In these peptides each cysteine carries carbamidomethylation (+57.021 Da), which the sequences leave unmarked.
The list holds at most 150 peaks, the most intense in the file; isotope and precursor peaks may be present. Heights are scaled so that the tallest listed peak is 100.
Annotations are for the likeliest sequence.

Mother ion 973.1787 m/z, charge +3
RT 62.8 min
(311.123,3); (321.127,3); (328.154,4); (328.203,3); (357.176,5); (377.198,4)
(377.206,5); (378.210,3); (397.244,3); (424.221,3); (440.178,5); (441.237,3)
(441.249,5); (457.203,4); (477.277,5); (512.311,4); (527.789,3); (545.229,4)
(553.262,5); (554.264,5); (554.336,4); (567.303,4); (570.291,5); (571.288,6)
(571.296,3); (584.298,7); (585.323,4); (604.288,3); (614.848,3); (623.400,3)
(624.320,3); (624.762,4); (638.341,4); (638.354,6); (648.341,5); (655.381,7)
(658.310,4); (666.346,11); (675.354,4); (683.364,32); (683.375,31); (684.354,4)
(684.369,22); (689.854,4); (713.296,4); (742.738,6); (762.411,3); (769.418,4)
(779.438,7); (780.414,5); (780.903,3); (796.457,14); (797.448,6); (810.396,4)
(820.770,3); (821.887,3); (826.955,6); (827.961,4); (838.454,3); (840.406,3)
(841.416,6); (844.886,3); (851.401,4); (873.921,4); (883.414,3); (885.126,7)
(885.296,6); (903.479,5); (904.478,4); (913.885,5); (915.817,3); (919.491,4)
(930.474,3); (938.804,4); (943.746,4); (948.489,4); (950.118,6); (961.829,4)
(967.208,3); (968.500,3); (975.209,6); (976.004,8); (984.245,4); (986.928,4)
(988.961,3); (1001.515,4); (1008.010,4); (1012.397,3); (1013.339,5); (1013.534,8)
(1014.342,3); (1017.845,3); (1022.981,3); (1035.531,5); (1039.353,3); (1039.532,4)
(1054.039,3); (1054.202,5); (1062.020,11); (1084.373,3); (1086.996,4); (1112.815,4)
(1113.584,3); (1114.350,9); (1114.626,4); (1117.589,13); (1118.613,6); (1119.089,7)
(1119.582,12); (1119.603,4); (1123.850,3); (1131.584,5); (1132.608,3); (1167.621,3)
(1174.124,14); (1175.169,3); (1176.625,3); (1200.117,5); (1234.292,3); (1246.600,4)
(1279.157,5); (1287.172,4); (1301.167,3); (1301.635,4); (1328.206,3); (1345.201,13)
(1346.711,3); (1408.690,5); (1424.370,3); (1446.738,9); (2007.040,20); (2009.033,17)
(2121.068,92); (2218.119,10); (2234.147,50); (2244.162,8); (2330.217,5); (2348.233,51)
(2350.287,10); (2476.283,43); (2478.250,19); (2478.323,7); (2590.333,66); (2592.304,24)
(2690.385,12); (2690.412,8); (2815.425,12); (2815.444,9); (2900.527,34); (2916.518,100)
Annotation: y3 +TEK (377.206); y8 (903.479); y10 +LD (1131.584); y11 +D (1246.600); y13 +SL (1446.738); y14++ +I (780.414); y18 (2007.040); y19 +N (2121.068); y20 +I (2234.147); y20++ (1117.589); y21++ +L (1174.124); y22 +E (2476.283); y23 +N (2590.333); y24++ +V (1345.201); b4 (441.249); b5 +E (570.291); b6 +L (683.375); b7 +I (796.457); y10-H2O (1113.584); y21-NH3 (2330.217); y23-NH3++ (1287.172); b4-NH3 (424.221); b5-NH3 (553.262); b6-NH3 (666.346); b7-NH3 (779.438); p (2916.518); internal NEL (357.176); internal NVNE (457.203); b5-NH3 isotope (554.264); b5 isotope (571.296); y8 isotope (904.478)
Best match: LNVNELINGNYLISLDLDNGQKVTEK with an M+1 precursor [90%]
Molecular formula: C127H210N34O44
Calculated mass: 2915.5240 Da
Bonds covered: 13 of 25
Precursor neutral mass: 2916.514 Da (M+1 peak)

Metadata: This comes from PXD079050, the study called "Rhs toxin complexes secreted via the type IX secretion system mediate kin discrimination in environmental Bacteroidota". The sample comes from Chryseobacterium nematophagum. The study asks how Rhs toxin complexes (RtnA, RtnB, RtnC) of Chryseobacterium nematophagum are secreted and whether secretion depends on the type IX secretion system. Culture supernatant proteins (secretomes) from wild type and a T9SS mutant were compared by label-free proteomics, three replicates each. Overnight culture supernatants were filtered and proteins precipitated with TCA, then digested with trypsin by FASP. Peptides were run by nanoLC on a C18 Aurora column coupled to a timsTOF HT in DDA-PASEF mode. Conditions of this sample: material: culture supernatant (secreted proteins); genotype: wild type; time: overnight culture; extract: TCA precipitation. Enzyme: trypsin. The instrument was timsTOF HT.